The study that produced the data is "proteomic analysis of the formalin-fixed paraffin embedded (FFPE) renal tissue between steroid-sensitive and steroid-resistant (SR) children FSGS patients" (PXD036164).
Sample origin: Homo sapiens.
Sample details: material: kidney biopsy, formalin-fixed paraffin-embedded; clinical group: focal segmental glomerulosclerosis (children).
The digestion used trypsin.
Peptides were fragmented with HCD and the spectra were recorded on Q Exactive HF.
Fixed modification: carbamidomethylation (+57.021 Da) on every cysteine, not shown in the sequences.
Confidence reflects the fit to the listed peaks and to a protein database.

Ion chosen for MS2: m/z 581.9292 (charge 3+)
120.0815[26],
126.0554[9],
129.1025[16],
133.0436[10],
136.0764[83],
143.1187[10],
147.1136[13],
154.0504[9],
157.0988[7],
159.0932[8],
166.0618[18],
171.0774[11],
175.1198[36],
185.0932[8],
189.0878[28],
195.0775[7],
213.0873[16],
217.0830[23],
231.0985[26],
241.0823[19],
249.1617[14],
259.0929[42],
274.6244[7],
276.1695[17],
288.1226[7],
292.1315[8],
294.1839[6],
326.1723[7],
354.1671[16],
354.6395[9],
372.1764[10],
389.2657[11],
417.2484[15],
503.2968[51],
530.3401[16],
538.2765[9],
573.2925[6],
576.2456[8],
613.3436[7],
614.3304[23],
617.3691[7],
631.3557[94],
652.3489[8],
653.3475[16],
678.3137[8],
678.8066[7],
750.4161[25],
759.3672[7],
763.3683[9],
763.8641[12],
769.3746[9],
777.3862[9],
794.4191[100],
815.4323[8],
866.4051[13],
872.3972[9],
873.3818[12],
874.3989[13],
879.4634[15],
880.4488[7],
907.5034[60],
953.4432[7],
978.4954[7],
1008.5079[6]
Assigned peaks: y1 (175.1198) | y3 (417.2484) | y4 (530.3401) | y6 (750.4161) | y7 (879.4634) | y8 (1008.5079) | b1 (166.0618) | b4 (576.2456) | immonium C(cam) (133.0436) | immonium Y (136.0764)
Best hit: (fo)-HLCHCEEGYILER [good]
Chemical formula: C73H110N22O24S2
Monoisotopic mass: 1742.7505 Da
Matched intensity: 20%
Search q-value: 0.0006
Source protein: Low-density lipoprotein receptor-related protein 2 (LRP2, P98164)
Measured neutral mass: 1742.766 Da